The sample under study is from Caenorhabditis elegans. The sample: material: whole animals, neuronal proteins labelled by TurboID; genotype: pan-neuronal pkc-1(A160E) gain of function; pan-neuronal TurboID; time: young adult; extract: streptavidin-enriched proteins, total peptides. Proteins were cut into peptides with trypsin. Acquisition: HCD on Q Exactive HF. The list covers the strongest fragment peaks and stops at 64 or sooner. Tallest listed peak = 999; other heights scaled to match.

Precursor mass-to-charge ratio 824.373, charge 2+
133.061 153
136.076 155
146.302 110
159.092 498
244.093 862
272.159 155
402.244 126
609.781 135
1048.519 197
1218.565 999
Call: DQWPNC[Carbamidomethyl]MSINNIR
Certainty: high
Mods: carbamidomethylation on C6; Explained intensity: 77%; Bond coverage: 3 of 12; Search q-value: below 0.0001; Protein match: Cathepsin B-like cysteine proteinase 5 (cpr-5, P43509); Protein positions: 90-102; Organism: Caenorhabditis elegans
Annotated peaks:
- 159.092: imm. W
- 244.093: b2
- 402.244: y3
- 609.781: y10^2+
- 1218.565: y10